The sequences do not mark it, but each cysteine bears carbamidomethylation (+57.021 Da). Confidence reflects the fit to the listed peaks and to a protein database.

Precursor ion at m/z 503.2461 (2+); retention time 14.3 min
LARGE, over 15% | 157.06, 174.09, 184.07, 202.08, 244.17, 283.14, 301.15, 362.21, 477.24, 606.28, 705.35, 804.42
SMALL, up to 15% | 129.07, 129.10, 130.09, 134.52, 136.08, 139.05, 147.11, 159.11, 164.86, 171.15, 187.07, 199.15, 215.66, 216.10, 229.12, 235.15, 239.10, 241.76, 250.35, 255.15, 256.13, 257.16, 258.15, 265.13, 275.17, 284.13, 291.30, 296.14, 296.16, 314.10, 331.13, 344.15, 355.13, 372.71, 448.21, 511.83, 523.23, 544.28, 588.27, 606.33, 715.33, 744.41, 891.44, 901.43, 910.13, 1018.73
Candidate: NSVVEDSQK, probability 0.99
Elemental formula: C40H68N12O18
Backbone bonds with an ion: 8 of 8
Protein match: 14-3-3 protein zeta (LOC113496323, A0A7E5VT04)
Protein positions: 141-149
Interpreted peaks:
y1-H2O 129.10
y1-NH3 130.09
y1 147.11
internal-VV-CO 171.15
a2 174.09
b2-H2O 184.07
internal-VV 199.15
b2 202.08
internal-SQ 216.10
internal-VE 229.12
y2-H2O 257.16
y2-NH3 258.15
y2 275.17
b3-H2O 283.14
b3-NH3 284.13
b3 301.15
internal-DSQ 331.13
internal-VED 344.15
y3 362.21
y4 477.24
y5-H2O 588.27
y5 606.28
y6 705.35
y7 804.42
y8 891.44

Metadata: The sample material stems from Trichoplusia ni. Sample details: strain: High Five cells; material: purified recombinant human UBR4/KCMF1/CALM1 complex with copurified insect proteins; extract: HisTrap affinity and size-exclusion purification. Cleavage enzyme: trypsin. Mass spectrometer: Orbitrap Exploris 480. Fragmentation method: HCD.